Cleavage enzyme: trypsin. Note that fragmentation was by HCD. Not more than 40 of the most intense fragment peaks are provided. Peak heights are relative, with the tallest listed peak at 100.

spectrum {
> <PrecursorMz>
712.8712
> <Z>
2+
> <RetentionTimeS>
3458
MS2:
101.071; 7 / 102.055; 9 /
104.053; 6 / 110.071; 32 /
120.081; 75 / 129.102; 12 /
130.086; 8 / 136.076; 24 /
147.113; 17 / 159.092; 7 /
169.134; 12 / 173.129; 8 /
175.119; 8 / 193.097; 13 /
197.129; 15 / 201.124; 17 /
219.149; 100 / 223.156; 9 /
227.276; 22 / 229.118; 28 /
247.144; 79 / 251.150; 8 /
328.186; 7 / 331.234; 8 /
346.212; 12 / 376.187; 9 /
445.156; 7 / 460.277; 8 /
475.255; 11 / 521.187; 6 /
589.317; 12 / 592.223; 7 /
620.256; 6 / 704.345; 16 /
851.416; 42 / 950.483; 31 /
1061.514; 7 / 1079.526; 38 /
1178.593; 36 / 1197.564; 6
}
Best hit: VFVEVFDEEALK (high)
Mods: none
Calculated monoisotopic mass: 1423.7235 Da
Precursor mass error: +3.1 ppm
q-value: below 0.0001
Neutral mass: 1423.728 Da
Assignments: 102.055 E immonium; 120.081 F immonium; 129.102 y1-H2O; 130.086 y1-NH3; 147.113 y1; 201.124 internal VE-CO; 219.149 a2; 229.118 internal VE; 247.144 b2; 328.186 internal VEV; 331.234 y3; 346.212 b3; 376.187 internal FVE; 445.156 internal DEEA; 460.277 y4; 475.255 b4; 521.187 internal FDEE; 589.317 y5; 704.345 y6; 851.416 y7; 950.483 y8; 1061.514 y9-H2O; 1079.526 y9; 1178.593 y10